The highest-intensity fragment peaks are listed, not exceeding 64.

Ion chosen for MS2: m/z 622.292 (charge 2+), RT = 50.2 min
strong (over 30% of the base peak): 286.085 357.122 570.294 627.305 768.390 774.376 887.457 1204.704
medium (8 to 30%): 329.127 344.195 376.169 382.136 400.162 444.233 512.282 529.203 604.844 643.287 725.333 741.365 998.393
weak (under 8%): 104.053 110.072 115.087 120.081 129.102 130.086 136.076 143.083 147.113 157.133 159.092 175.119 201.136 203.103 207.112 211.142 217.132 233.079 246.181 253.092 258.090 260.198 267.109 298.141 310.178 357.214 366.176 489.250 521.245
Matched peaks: 147.113 (y(1)) | 246.181 (y(2)) | 512.282 (y(4)) | 627.305 (y(5)) | 774.376 (y(6)) | 887.457 (y(7)) | 444.233 (y(7)^2+) | 286.085 (b(3)) | 357.122 (b(4)) | 998.393 (b(9)) | 129.102 (y(1)-18) | 130.086 (y(1)-17) | 357.214 (y(3)-18) | 258.090 (a(3)) | 329.127 (a(4)) | 253.092 (int. DH) | 267.109 (int. HE) | 366.176 (int. HEV) | 382.136 (int. DHE) | 400.162 (int. FDH) | 529.203 (int. FDHE) | 110.072 (immonium H) | 120.081 (immonium F)
Candidate: C[+39.9949]AAALFDHEVK
Conf.: moderate
Competing matches: nothing close
Neutral mass: 1242.569 Da

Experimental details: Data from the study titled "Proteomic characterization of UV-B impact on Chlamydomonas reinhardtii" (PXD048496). Material from Chlamydomonas reinhardtii was analysed. Experimental condition: material: cells, membrane-enriched pellet; treatment: control (UV-B blocked); time: 16 h; medium: High Salt Medium. Digestion: trypsin. Analysis was carried out on Q Exactive HF.